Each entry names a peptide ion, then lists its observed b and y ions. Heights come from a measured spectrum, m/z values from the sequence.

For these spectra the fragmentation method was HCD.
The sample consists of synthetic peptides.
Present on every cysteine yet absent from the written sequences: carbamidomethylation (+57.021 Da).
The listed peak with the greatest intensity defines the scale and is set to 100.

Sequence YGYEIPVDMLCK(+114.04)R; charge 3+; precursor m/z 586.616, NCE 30
175.119 6 y1
221.092 31 b2
289.147 3 y3^2
345.689 6 y4^2
384.155 9 b3
411.210 5 y5^2
417.257 10 y2
468.723 4 y6^2
513.198 25 b4
518.257 2 y7^2
566.784 100 y8^2
577.287 69 y3
623.326 23 y9^2
626.282 31 b5
687.847 2 y10^2
690.372 39 y4
723.335 8 b6
769.379 2 y11^2
797.889 3 y12^2
821.412 25 y5
822.403 11 b7
936.439 61 y6
937.430 31 b8
1035.507 12 y7
1068.471 4 b9
1132.560 47 y8
1245.644 1 y9

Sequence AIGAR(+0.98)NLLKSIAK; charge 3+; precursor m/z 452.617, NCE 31
147.113 8 y1
185.128 7 b2
218.150 12 y2
331.234 2 y3
386.768 2 y7^2
418.266 9 y4
513.309 4 b10^2
546.361 6 y5
557.851 2 y10^2
569.851 1 b11^2
584.315 5 b6
586.362 100 y11^2
642.904 13 y12^2
659.445 2 y6
697.399 4 b7
810.483 4 b8
1025.610 4 b10

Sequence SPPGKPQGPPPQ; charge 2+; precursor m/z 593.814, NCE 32
147.076 12 y1
185.092 32 b2
244.129 18 y2
282.145 3 b3
341.182 27 y3
423.727 5 b9^2
438.235 18 y4
467.261 3 b5
472.253 5 b10^2
495.256 4 y5
501.772 14 y10^2
550.298 27 y11^2
692.373 2 b7
720.367 22 y7
749.394 4 b8
846.447 8 b9
848.462 4 y8
905.484 11 y9
943.500 3 b10
1002.537 100 y10

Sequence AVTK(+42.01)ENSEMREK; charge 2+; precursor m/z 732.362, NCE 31
147.113 2 y1
171.113 23 b2
272.160 25 b3
276.155 2 y2
432.257 8 y3
442.266 3 b4
563.297 13 y4
596.785 24 y9^2
647.309 100 y10^2
692.340 9 y5
696.843 11 y11^2
779.372 16 y6
893.415 42 y7
1022.457 61 y8
1192.563 25 y9
1293.610 35 y10
1317.610 3 b11

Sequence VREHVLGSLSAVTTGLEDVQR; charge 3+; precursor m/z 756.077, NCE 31
175.119 50 y1
303.178 9 y2
311.177 12 b5^2
367.719 9 b6^2
396.230 9 b7^2
402.246 29 y3
439.746 47 b8^2
496.288 24 b9^2
517.273 24 y4
522.278 32 b4
539.804 47 b10^2
575.322 38 b11^2
621.347 15 b5
624.857 21 b12^2
646.315 29 y5
675.380 12 b13^2
734.431 26 b6
759.400 24 y6
791.452 9 b7
816.421 88 y7
917.469 71 y8
982.526 18 b19^2
991.568 21 b9
1018.516 100 y9
1117.585 32 y10
1149.637 21 b11
1188.622 12 y11
1248.706 12 b12
1275.654 18 y12

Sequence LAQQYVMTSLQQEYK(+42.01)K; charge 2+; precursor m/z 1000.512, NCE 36
147.113 17 y1
185.128 39 b2
313.187 66 b3
317.218 100 y2
441.246 26 b4
480.282 75 y3
604.309 19 b5
609.324 45 y4
703.377 4 b6
737.383 41 y5
865.441 25 y6
978.525 24 y7
1065.557 37 y8
1166.605 47 y9
1297.646 55 y10
1396.714 26 y11
1559.777 12 y12

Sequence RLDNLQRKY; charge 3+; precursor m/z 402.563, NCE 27
182.081 20 y1
250.135 2 b4^2
270.192 14 b2
297.672 5 y4^2
306.677 1 b5^2
310.176 5 y2
354.214 20 y5^2
385.219 55 b3
411.235 21 y6^2
448.757 11 b7^2
466.277 21 y3
468.749 8 y7^2
499.262 100 b4
512.804 44 b8^2
525.291 3 y8^2
594.336 61 y4
612.346 11 b5
707.420 11 y5
740.405 1 b6
936.490 2 y7

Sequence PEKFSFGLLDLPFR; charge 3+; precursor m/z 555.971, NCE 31
175.119 7 y1
210.124 6 y3^2
227.103 5 b2
266.666 3 y4^2
322.187 2 y2
355.198 7 b3
368.687 1 b6^2
380.721 5 y6^2
397.198 4 b7^2
419.240 61 y3
453.740 14 b8^2
502.266 3 b4
510.282 7 b9^2
532.324 52 y4
567.795 24 b10^2
589.298 3 b5
647.351 100 y5
720.406 3 y12^2
736.366 3 b6
760.435 49 y6
793.388 14 b7
873.519 5 y7
906.472 29 b8
930.541 8 y8
1134.583 7 b10

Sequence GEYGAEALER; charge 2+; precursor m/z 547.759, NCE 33
175.119 14 y1
187.071 14 b2
304.162 6 y2
350.135 2 b3
407.156 2 b4
417.246 8 y3
454.727 5 y8^2
488.283 26 y4
617.325 32 y5
688.362 31 y6
745.384 100 y7
908.447 43 y8

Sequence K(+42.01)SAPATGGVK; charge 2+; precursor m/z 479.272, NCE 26
147.113 6 y1
258.145 37 b2
315.184 3 y7^2
329.182 36 b3
350.703 3 y8^2
360.224 4 y4
461.272 6 y5
497.272 1 b5
532.309 5 y6
629.362 100 y7
700.399 83 y8
712.362 1 b8
787.431 57 y9
811.431 1 b9

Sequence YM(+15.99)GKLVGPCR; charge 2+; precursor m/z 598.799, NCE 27
175.119 24 y1
311.106 27 b2
432.202 12 y3
443.750 9 y8^2
489.224 87 y4
496.222 11 b4
517.268 27 y9^2
588.292 67 y5
609.307 12 b5
701.376 73 y6
708.375 33 b6
765.396 7 b7
886.493 100 y8

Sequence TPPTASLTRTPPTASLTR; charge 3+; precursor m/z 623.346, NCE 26
199.108 13 b2
421.740 2 y8^2
600.838 2 y11^2
657.380 1 y12^2
700.896 5 y13^2
736.415 6 y14^2
745.420 1 y7
786.939 8 y15^2
835.465 100 y16^2
842.473 1 y8
883.992 2 y17^2

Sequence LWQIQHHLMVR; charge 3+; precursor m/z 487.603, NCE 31
175.119 57 y1
274.187 11 y2
300.171 46 b2
328.189 26 y5^2
396.719 50 y6^2
405.228 37 y3
428.229 13 b3
460.748 11 y7^2
517.290 70 y8^2
518.312 50 y4
581.319 83 y9^2
655.371 89 y5
674.359 100 y10^2
792.430 70 y6
920.488 48 y7
1033.572 17 y8